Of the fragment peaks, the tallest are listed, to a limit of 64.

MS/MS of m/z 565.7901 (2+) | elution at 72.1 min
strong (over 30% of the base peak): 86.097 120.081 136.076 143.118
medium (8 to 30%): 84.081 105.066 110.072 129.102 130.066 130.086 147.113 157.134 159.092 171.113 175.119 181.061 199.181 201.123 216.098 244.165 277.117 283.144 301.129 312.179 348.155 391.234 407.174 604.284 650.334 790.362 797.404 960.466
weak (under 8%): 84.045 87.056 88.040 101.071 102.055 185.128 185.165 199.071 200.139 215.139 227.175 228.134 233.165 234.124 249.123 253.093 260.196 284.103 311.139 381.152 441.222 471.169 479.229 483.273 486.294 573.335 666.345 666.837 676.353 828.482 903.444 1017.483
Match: AVYFC[Carbamidomethyl]VFPK, probability 99%
Mods: carbamidomethylation on C5
Chemical formula: C56H79N11O12S
Error: +2.3 ppm
Bonds covered: 6 of 8
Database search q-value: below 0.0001
Neutral mass: 1129.566 Da
Stretches of unproven order: A1-V2, C5-V6
Peak identities: 84.081 imm K-NH3, 120.081 imm F, 129.102 y1-H2O, 130.086 y1-NH3, 136.076 imm Y, 143.118 a2, 147.113 y1, 171.113 b2, 244.165 y2, 391.234 y3, 407.174 internal FC[Carbamidomethyl]V, 471.169 internal YFC[Carbamidomethyl], 650.334 y5, 797.404 y6, 960.466 y7
Likely also present: SQFEALNIWYEHR (3+, m/z 564.94): 175.119 y1, 216.098 b2, 312.179 y2, 441.222 y3, 604.284 y4, 790.362 y5, 903.444 y6

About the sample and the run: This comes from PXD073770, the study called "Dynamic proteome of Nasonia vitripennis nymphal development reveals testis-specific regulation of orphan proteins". The sample derives from Nasonia vitripennis. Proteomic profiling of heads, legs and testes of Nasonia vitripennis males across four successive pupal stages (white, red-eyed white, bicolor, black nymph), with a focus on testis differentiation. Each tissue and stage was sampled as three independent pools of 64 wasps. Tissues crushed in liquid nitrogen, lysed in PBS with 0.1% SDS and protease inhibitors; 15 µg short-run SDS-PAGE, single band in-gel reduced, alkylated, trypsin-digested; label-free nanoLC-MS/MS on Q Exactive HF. Protein cleavage by trypsin. Run on Q Exactive HF.